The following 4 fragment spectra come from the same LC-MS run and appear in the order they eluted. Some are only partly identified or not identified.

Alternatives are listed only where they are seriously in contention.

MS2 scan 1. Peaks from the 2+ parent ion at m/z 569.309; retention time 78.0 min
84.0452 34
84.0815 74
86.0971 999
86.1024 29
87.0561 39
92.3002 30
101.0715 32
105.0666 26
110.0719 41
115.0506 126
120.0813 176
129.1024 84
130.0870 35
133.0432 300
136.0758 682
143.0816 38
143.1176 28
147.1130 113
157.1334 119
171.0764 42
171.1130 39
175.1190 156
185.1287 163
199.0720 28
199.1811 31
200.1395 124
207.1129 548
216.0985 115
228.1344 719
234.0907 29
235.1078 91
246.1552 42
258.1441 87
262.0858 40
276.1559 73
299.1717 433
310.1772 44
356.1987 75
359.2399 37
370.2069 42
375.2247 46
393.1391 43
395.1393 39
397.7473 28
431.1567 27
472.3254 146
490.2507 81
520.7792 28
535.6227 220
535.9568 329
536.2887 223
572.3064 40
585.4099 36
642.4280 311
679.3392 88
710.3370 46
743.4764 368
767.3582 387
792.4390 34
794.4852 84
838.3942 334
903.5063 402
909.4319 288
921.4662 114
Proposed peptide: AYC[+57.0215]TGLLLAR
Match confidence: 0.99
Could also be: none
Calculated mass: 1136.6012 Da
Explained intensity: 43%
Bond coverage: 8 of 9
Order taken from the database: A1-Y2
Assignments: y1 at 175.1190 | y2 at 246.1552 | y3 at 359.2399 | y4 at 472.3254 | y5 at 585.4099 | y6 at 642.4280 | y7 at 743.4764 | y8 at 903.5063 | b2 at 235.1078 | b3 at 395.1393 | a2 at 207.1129 | L/I immonium at 86.0971 | C(cam) immonium at 133.0432 | Y immonium at 136.0758

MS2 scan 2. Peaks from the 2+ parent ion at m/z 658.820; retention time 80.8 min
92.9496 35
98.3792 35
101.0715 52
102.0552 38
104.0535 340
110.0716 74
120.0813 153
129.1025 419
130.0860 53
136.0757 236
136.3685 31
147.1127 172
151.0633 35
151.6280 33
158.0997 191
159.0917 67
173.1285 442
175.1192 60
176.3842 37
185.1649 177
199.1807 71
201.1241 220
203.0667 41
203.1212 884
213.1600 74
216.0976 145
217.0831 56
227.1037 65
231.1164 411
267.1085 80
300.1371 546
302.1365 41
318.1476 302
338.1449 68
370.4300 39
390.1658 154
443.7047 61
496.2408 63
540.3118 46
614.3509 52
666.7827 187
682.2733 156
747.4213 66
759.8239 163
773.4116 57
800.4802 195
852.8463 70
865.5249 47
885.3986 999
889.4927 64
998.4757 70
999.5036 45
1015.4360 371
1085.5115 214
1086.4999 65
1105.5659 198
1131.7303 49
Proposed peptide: MVSIPEYYEGK at M+1
Match confidence: 0.99
Could also be: none
Calculated mass: 1314.6166 Da
Explained intensity: 63%
Bond coverage: 5 of 10
Order taken from the database: M1-V2, P5-Y7, Y8-G10
Assignments: y1 at 147.1127 | y4 at 496.2408 | y7 at 885.3986 | y8 at 998.4757 | y9 at 1085.5115 | b2 at 231.1164 | b3 at 318.1476 | y1-18 at 129.1025 | y1-17 at 130.0860 | b3-18 at 300.1371 | a2 at 203.1212 | int. SI-28 at 173.1285 | int. SI at 201.1241 | int. PE at 227.1037 | int. PEY at 390.1658 | int. PEYYE at 682.2733 | E immonium at 102.0552 | M immonium at 104.0535 | Y immonium at 136.0757

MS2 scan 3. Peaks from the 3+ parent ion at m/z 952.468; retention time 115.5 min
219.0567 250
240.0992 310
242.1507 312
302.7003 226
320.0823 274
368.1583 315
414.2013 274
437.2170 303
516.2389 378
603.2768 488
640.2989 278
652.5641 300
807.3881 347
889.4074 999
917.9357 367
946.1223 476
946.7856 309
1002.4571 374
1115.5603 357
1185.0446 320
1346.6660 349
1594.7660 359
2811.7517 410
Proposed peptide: QQQLQEEFLEHEAQLLSQASPEDR at M+2
Match confidence: 0.60
Could also be: none
Assignments: y4 at 516.2389 | y5 at 603.2768 | y8 at 889.4074 | y10 at 1115.5603 | b2-17 at 240.0992 | b3-17 at 368.1583 | b15-17^2+ at 917.9357 | precursor-17^3+ at 946.1223 | int. QL at 242.1507

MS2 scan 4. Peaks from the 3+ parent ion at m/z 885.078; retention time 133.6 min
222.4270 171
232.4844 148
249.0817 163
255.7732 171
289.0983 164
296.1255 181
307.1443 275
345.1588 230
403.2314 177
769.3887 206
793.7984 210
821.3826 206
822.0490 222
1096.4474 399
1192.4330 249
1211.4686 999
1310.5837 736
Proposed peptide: LSGMLDGLVNVGWVDC[+57.0215]DAQDSLC[+57.0215]K at M+1
Match confidence: 0.60
Could also be: none
Assignments: y2 at 307.1443 | y7 at 821.3826 | y9 at 1096.4474 | y10 at 1211.4686 | b8-18 at 769.3887

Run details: The specimen is from Mus musculus. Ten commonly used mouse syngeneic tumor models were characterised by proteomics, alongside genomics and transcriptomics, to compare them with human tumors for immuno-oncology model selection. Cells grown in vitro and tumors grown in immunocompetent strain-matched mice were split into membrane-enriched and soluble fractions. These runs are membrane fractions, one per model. The protease used was trypsin. Instrument: Q Exactive, HCD.